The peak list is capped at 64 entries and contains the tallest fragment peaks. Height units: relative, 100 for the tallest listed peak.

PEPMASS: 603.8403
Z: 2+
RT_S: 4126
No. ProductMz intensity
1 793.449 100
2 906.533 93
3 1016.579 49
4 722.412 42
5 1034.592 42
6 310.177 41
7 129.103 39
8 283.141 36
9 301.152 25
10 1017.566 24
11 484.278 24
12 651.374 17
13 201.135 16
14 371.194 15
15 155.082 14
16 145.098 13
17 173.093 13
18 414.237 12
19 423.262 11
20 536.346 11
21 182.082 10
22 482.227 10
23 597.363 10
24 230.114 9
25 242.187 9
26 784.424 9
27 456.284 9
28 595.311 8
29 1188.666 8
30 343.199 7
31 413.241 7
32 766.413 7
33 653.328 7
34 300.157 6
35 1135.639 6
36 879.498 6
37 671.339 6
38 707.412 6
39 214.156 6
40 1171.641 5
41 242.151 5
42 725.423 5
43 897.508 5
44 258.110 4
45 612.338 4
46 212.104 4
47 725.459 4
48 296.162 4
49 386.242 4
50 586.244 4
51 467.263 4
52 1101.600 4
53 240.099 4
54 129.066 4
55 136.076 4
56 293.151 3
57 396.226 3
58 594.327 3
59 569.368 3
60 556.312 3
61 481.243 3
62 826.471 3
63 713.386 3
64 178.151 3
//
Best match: ATQLAADLLKY
Certainty: 0.99
Modifications: none
Formula: C55H91N13O17
Theoretical neutral mass: 1205.6656 Da
Precursor error: +0.4 ppm
Intensity explained: 79%
Protein: Alpha-catulin (CTNNAL1, Q9UBT7)
Position in protein: 401-411
Species: Homo sapiens
Neutral mass: 1205.666 Da
Matched peaks: 182.082 (y1+), 310.177 (y2+), 423.262 (y3+), 536.346 (y4+), 651.374 (y5+), 722.412 (y6+), 793.449 (y7+), 906.533 (y8+), 1034.592 (y9+), 1135.639 (y10+), 173.093 (b2+), 301.152 (b3+), 414.237 (b4+), 556.312 (b6+), 671.339 (b7+), 784.424 (b8+), 897.508 (b9+), 293.151 (y2-NH3+), 1016.579 (y9-H2O+), 1017.566 (y9-NH3+), 155.082 (b2-H2O+), 283.141 (b3-H2O+), 396.226 (b4-H2O+), 467.263 (b5-H2O+), 653.328 (b7-H2O+), 766.413 (b8-H2O+), 879.498 (b9-H2O+), 145.098 (a2+), 386.242 (a4+), 212.104 (internal TQ-H2O), 214.156 (internal QL-CO), 230.114 (internal TQ), 242.151 (internal QL), 242.187 (internal LK), 258.110 (internal AAD), 300.157 (internal ADL), 343.199 (internal TQL), 371.194 (internal LAAD), 413.241 (internal ADLL), 136.076 (imm. Y)

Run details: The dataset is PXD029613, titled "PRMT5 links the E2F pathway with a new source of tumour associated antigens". The sample derives from Homo sapiens. Sample details: strain: HCT116; material: colon cancer cells. These are peptides measured without any protease digest. Instrument for these spectra: Orbitrap Fusion Lumos.